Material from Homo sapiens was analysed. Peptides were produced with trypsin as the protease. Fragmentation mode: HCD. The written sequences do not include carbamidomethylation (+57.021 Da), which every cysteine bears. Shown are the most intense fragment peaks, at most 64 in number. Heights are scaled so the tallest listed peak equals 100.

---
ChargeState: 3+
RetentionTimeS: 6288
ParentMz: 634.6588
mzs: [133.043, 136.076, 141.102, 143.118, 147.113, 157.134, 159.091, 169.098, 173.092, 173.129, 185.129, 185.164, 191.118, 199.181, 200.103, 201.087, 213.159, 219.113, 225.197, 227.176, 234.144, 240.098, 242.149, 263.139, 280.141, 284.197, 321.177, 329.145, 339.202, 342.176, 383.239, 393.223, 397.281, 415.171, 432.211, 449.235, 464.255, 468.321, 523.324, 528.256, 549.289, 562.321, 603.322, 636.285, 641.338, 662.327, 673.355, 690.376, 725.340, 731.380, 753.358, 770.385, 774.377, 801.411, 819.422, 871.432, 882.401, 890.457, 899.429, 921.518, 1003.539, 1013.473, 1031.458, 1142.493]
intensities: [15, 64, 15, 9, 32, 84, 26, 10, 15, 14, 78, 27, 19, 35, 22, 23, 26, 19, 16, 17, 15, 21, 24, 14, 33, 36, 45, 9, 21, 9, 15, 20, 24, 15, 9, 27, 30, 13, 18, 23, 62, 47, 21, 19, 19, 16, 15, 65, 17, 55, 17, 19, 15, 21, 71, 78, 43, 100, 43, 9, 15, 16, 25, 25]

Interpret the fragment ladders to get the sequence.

The 3+ precursor at m/z 634.6588 corresponds to a neutral mass of 1900.955 Da.

In the y series, reading runs from the C-terminus and begins at water plus a proton (19.018):
y1 147.113: +128.095 = K
y2 234.144: +87.031 = S
y3 321.177: +87.033 = S
y4 449.235: +128.058 = Q
y5 562.321: +113.086 = L/I
y6 690.376: +128.055 = Q
y7 819.422: +129.046 = E
y8 890.457: +71.035 = A
y9 1003.539: +113.082 = L/I
Whole peptide (MH+) minus the last y ion: 898.42 = an unread stretch

The b series is read from the N-terminus and starts from a proton (1.007):
b? 415.171: +414.164 = an unread stretch
b? 528.256: +113.085 = L/I
b? 641.338: +113.082 = L/I
b? 770.385: +129.047 = E
b? 899.429: +129.044 = E

Putting the steps together: <414.164>LLEELAEQLQSSK. This is not a full sequence. L is written for L/I.

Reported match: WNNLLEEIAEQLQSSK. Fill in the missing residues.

414.164 = WNN (calculated 414.165)
The whole peptide comes to 1900.953 Da, against 1900.955 measured.

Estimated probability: 0.99
Peak annotations: y8 = 890.457, a7 = 871.432, y7 = 819.422, y6 = 690.376, y5 = 562.321, y3 = 321.177, b7-NH3 = 882.401, b7 = 899.429, y1 = 147.113, y4 = 449.235, imm W = 159.091, b4 = 528.256, b5 = 641.338, b6 = 770.385, b6-NH3 = 753.358, y6-NH3 = 673.355, y9 = 1003.539, b3 = 415.171, y2 = 234.144, y4-NH3 = 432.211, int AEQ = 329.145, int NNL = 342.176